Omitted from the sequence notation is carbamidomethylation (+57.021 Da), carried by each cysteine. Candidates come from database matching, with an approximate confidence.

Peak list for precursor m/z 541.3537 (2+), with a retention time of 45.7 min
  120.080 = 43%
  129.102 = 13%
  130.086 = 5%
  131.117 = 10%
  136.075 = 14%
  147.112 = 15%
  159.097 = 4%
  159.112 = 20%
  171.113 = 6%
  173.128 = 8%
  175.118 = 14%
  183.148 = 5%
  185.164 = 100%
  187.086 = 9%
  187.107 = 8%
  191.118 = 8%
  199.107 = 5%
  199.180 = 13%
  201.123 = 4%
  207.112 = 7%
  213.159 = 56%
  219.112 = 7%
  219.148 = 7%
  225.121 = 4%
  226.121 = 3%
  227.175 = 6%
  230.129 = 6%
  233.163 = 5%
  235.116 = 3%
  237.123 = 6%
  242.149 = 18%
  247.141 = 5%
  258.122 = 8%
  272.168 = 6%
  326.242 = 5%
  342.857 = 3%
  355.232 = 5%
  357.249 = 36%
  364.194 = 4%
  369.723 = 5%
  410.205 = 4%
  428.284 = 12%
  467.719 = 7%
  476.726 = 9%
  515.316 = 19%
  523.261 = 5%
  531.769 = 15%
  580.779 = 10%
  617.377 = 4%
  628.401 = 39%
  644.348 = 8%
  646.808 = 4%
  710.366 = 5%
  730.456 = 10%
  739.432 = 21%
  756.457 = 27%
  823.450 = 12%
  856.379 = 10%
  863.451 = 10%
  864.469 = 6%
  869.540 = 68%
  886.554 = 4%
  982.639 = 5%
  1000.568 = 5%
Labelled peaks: y1-H2O (129.102), y1-NH3 (130.086), y1 (147.112), int(LS-CO) (173.128), a2 (185.164), int(IL-CO) (199.180), int(LS) (201.123), b2 (213.159), int(IL) (227.175), int(LQ) (242.149), b3 (326.242), int(ILQ) (355.232), y3 (357.249), y7-H2O^2+ (369.723), y4 (428.284), y5 (515.316), y6 (628.401), y7-NH3 (739.432), y7 (756.457), y8 (869.540)
Peptide call: VILQLSAPLK
Estimated confidence: firm
Mass error: +2.0 ppm; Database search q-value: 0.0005; Organism: Caenorhabditis elegans; Measured neutral mass: 1080.693 Da; Stretches of unproven order: V1-I2, P8-L9

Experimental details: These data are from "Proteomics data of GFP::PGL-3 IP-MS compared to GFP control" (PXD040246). The sample analysed here came from Caenorhabditis elegans. The sample: material: embryos; treatment: heat stress (26 °C); extract: GFP-Trap immunoprecipitation. Digested with trypsin. Acquisition: HCD on Orbitrap Exploris 480.